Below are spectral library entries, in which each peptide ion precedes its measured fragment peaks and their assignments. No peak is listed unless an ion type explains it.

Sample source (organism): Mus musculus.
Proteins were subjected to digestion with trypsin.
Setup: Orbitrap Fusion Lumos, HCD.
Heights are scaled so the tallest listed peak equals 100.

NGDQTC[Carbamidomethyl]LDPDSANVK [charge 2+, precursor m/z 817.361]
129.101 (10%)[y1-H2O] 130.086 (5%)[y1-NH3] 147.112 (12%)[y1] 155.044 (5%)[b2-NH3] 172.071 (16%)[b2] 244.094 (7%)[int DQ] 269.088 (6%)[b3-H2O] 270.071 (6%)[b3-NH3]
287.097 (14%)[b3] 360.225 (9%)[y3] 398.132 (6%)[b4-NH3] 415.152 (7%)[b4] 431.262 (9%)[y4] 498.192 (9%)[b5-H2O] 516.205 (7%)[b5] 518.292 (23%)[y5]
584.270 (12%)[int PDSANV] 658.222 (6%)[b6-H2O] 730.373 (100%)[y7] 845.402 (41%)[y8] 958.486 (26%)[y9] 1118.519 (24%)[y10] 1219.566 (23%)[y11]
Confidence in the match: 0.99

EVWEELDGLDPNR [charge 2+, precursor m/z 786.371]
159.091 (46%)[imm. W] 175.118 (9%)[y1] 201.123 (21%)[a2] 211.108 (5%)[b2-H2O] 213.086 (4%)[int DP] 229.117 (11%)[b2] 259.092 (8%)[int EE] 288.133 (4%)[int WE-CO]
316.129 (23%)[int WE] 369.188 (9%)[y3-NH3] 386.215 (100%)[y3] 397.185 (13%)[b3-H2O] 415.195 (10%)[b3] 445.172 (17%)[int WEE] 501.242 (19%)[y4] 526.229 (6%)[b4-H2O]
544.241 (8%)[b4] 614.331 (3%)[y5] 655.277 (4%)[b5-H2O] 671.348 (44%)[y6] 673.289 (8%)[b5] 769.357 (4%)[y7-NH3] 899.460 (33%)[y8] 1010.504 (4%)[y9-H2O]
1028.507 (33%)[y9] 1157.545 (16%)[y10] 1343.628 (9%)[y11]
Confidence in the match: 0.99

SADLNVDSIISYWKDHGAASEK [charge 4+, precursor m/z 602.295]
129.101 (13%)[y1-H2O] 131.081 (90%)[a2] 136.076 (10%)[imm. Y] 147.112 (10%)[y1] 159.076 (59%)[b2] 159.091 (20%)[imm. W] 173.128 (8%)[int SI-CO] 186.123 (31%)[int NV-CO]
201.123 (72%)[int SI] 214.117 (15%)[int NV] 228.133 (15%)[int LN] 229.117 (16%)[int DL] 274.103 (56%)[b3] 298.139 (10%)[int DSI-H2O] 316.150 (15%)[int DSI] 343.160 (24%)[int DLN]
363.188 (10%)[y3] 387.186 (6%)[b4] 505.268 (6%)[y5] 562.283 (20%)[y6] 564.773 (14%)[y10 2+] 646.311 (18%)[y11 2+] 689.823 (64%)[y12 2+] 690.327 (66%)[y12 2+ isotope]
699.343 (22%)[y7] 746.366 (62%)[y13 2+] 746.867 (65%)[y13 2+ isotope] 802.914 (14%)[y14 2+] 814.372 (21%)[y8] 846.427 (32%)[y15 2+] 894.936 (14%)[y16-H2O 2+] 903.939 (69%)[y16 2+]
904.439 (100%)[y16 2+ isotope] 942.466 (16%)[y9] 944.477 (8%)[y17-H2O 2+] 953.472 (19%)[y17 2+] 953.979 (26%)[y17 2+ isotope] 1001.493 (8%)[y18-H2O 2+] 1010.488 (21%)[y18 2+] 1010.995 (39%)[y18 2+ isotope]
1128.538 (16%)[y10] 1378.629 (8%)[y12] 1379.643 (9%)[y12 isotope]
Confidence in the match: 0.99

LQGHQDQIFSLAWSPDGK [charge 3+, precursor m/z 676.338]
120.080 (57%)[imm. F] 147.112 (6%)[y1] 159.091 (14%)[imm. W] 173.128 (9%)[int SL-CO] 201.122 (9%)[int SL] 204.133 (24%)[y2] 233.164 (22%)[int IF-CO] 235.107 (6%)[int FS]
242.148 (9%)[b2] 261.160 (7%)[int IF] 274.117 (5%)[int WS] 319.159 (8%)[y3] 395.679 (8%)[b7-NH3 2+] 398.203 (12%)[y4-H2O] 404.191 (22%)[b7 2+] 416.214 (100%)[y4]
458.237 (6%)[int SLAW] 460.733 (12%)[b8 2+] 485.238 (7%)[y5-H2O] 503.246 (70%)[y5] 564.286 (9%)[b5] 568.778 (14%)[b10-H2O 2+] 577.783 (8%)[b10 2+] 578.285 (8%)[b10 2+ isotope]
671.319 (7%)[y6-H2O] 679.316 (15%)[b6] 689.326 (68%)[y6] 760.363 (64%)[y7] 790.337 (7%)[b7-NH3] 807.377 (56%)[b7] 873.449 (21%)[y8] 920.458 (40%)[b8]
960.481 (34%)[y9] 1107.554 (14%)[y10] 1108.556 (14%)[y10 isotope] 1136.551 (13%)[b10-H2O] 1154.570 (7%)[b10]
Confidence in the match: 0.99

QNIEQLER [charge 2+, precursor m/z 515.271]
158.092 (5%)[y1-NH3] 175.118 (46%)[y1] 225.098 (22%)[b2-H2O] 226.082 (15%)[b2-NH3] 243.108 (20%)[b2] 243.134 (6%)[int IE] 258.108 (11%)[int EQ] 304.161 (16%)[y2]
338.181 (5%)[b3-H2O] 339.167 (10%)[b3-NH3] 417.245 (27%)[y3] 506.265 (100%)[parent-H2O 2+] 527.296 (8%)[y4-H2O] 528.281 (12%)[y4-NH3] 545.304 (53%)[y4] 656.336 (20%)[y5-H2O]
674.347 (83%)[y5] 787.430 (49%)[y6] 884.447 (5%)[y7-NH3] 901.472 (12%)[y7]
Confidence in the match: 0.99